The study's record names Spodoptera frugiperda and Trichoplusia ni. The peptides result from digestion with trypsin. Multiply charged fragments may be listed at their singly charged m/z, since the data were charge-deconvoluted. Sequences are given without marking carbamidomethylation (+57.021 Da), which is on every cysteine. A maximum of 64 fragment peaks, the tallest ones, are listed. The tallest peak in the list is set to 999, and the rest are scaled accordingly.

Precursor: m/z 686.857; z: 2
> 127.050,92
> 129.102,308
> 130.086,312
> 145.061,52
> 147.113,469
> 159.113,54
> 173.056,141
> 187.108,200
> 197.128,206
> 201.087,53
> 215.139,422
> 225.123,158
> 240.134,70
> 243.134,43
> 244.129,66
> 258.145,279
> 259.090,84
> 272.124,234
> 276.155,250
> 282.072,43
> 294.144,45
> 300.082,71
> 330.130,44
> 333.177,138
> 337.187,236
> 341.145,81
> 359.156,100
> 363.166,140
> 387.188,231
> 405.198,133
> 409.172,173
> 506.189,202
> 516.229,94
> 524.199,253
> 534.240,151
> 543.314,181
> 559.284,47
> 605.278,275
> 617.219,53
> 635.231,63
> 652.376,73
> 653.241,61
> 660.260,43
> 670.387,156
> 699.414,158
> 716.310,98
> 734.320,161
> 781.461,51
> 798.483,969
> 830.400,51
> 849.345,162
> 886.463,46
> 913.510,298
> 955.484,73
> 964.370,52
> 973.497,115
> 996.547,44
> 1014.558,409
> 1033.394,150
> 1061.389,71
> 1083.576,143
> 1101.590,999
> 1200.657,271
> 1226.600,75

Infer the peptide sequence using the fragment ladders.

Neutral precursor mass: 1371.699 Da, from m/z 686.857 at charge 2+.

y ions read from the C-terminal end; the starting point is water plus a proton (19.018):
y1 147.113: +128.095 = K
y2 276.155: +129.042 = E
y3 333.177: +57.022 = G
y5 543.314: +210.137 = maybe L/I + P; order not shown
y6 699.414: +156.100 = R
y7 798.483: +99.069 = V
y8 913.510: +115.027 = D
y9 1014.558: +101.048 = T
y10 1101.590: +87.032 = S
y11 1200.657: +99.067 = V
Spacing between the final y ion and MH+: 172.05 = maybe D + G; order not shown

b series, N-terminal end first, starting from the mass of a proton (1.007):
b2 173.056: +172.049 = maybe D + G; order not shown
b3 272.124: +99.068 = V
b4 359.156: +87.032 = S
b? 830.400: +471.244 = a gap of unknown composition
b? 1226.600: +396.200 = a gap of unknown composition
What remains between the final b ion and the whole peptide (MH+, less water)? 128.10 = K

These steps get as far as {172.049}VSTDVR{210.137}GEK, leaving the gaps open.

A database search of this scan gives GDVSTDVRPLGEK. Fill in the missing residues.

172.049 = GD (calculated 172.048)
210.137 = PL (calculated 210.137)
Calculated mass 1371.699 Da; observed 1371.699 Da.

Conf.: 99%
Peak assignments: 147.11 is y1, 276.16 is y2, 333.18 is y3, 543.31 is y5, 699.41 is y6, 798.48 is y7, 913.51 is y8, 1014.56 is y9, 1101.59 is y10, 1200.66 is y11, 173.06 is b2, 272.12 is b3, 359.16 is b4, 830.40 is b8, 1226.60 is b12, 129.10 is y1-H2O, 130.09 is y1-NH3, 258.15 is y2-H2O, 781.46 is y7-NH3, 996.55 is y9-H2O, 1083.58 is y10-H2O, 341.15 is b4-H2O, 145.06 is a2, 244.13 is a3, 159.11 is int VS-CO, 187.11 is int VS